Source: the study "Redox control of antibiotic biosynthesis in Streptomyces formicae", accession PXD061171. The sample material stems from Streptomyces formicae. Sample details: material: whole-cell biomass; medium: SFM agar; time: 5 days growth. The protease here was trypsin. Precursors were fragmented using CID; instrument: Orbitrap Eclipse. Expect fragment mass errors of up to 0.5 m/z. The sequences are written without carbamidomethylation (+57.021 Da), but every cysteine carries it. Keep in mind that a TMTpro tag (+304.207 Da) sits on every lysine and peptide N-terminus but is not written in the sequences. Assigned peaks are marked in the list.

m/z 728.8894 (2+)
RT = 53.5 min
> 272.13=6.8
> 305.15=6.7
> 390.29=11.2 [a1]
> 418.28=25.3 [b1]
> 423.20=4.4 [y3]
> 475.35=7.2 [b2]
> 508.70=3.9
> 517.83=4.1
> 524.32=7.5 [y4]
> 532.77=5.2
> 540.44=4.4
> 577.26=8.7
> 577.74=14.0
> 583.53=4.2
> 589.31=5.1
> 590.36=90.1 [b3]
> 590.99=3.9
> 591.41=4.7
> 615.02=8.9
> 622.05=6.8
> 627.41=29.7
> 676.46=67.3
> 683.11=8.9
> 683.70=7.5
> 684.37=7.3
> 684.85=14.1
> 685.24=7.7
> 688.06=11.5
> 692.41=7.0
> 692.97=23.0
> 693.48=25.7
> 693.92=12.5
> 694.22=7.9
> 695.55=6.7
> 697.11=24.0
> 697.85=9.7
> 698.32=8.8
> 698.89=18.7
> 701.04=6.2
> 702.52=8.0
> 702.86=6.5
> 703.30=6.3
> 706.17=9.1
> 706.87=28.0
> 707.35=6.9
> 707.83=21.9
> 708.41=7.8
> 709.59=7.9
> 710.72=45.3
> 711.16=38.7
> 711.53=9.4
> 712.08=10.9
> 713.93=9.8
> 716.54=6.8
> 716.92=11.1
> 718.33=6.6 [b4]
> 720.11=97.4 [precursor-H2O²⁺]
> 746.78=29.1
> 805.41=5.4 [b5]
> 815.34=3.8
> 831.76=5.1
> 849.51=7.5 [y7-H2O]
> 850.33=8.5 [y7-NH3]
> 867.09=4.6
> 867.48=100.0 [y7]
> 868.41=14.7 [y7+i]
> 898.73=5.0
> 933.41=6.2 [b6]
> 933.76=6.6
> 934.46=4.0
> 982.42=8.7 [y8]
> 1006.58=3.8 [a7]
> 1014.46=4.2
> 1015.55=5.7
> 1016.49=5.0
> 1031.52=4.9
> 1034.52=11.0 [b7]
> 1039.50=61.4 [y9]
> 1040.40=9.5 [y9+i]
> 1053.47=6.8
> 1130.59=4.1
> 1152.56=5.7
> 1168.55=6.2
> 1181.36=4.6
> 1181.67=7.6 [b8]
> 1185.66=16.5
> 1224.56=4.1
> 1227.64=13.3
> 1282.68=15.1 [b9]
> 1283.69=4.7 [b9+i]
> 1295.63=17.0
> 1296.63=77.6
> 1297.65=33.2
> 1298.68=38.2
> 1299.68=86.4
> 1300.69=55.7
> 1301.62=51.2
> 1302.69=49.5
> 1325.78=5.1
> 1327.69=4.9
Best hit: LGDQSQTFTR
P(correct): 0.99
Other contenders: nothing close
Modifications: only the fixed ones; Chemical formula: C56[13C]7H102N16[15N]2O21; Share of listed intensity explained: 30%; Bonds covered: 9 of 9; Protein: Multimodular transpeptidase-transglycosylase (KY5_4042c, A0A291QB82); Location: 262-271; Organism: Streptomyces formicae; Observed mass: 1455.764 Da; Stretches of unproven order: none